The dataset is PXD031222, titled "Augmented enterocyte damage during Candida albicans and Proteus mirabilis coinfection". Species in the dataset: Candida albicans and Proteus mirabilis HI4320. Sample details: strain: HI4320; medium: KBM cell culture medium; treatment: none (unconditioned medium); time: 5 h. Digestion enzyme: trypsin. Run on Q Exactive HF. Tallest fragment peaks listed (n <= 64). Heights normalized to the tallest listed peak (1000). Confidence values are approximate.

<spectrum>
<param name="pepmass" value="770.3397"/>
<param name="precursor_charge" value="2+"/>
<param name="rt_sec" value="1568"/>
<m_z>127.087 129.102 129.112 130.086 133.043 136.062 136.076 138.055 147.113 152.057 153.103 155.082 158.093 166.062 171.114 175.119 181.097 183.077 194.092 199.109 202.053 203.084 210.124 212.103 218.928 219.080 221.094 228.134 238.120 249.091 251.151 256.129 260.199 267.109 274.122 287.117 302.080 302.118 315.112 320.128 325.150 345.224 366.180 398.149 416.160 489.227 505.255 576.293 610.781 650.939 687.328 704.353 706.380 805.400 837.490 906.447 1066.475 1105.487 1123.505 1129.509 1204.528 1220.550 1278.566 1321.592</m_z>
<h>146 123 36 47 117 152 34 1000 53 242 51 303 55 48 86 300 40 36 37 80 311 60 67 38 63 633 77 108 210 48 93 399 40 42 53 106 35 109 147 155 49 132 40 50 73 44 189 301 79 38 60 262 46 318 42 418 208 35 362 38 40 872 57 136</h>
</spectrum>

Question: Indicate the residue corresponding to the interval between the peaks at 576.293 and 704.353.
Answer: Spacing 128.060 -> glutamine (Q), residue mass 128.059.

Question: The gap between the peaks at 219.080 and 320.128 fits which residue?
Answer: The residue mass of threonine (T) is 101.048, which matches the gap of 101.048.

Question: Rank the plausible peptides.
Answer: AM(ox)TPGC(cam)TTQAC(cam)GLR (99%)

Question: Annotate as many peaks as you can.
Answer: y1 175.119 | y3 345.224 | y4 505.255 | y5 576.293 | y6 704.353 | y7 805.400 | y8 906.447 | y9 1066.475 | y10 1123.505 | y11 1220.550 | y11^2 610.781 | y12 1321.592 | b2 219.080 | b3 320.128 | y1-NH3 158.093 | y6-NH3 687.328 | y10-H2O 1105.487 | b2-CH4SO 155.082 | b3-CH4SO 256.129 | b3-H2O 302.118 | internal-GL 171.114 | internal-TP-H2O 181.097 | internal-TP 199.109 | internal-M(ox)T-CO 221.094 | internal-M(ox)T 249.091 | internal-PGC(cam) 315.112 | internal-TPGC(cam) 416.160 | immonium R 129.112 | immonium C(cam) 133.043

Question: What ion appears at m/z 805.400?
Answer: The ion observed at m/z 805.400 is y7. It represents the last 7 residues (TQACGLR), charge 1+.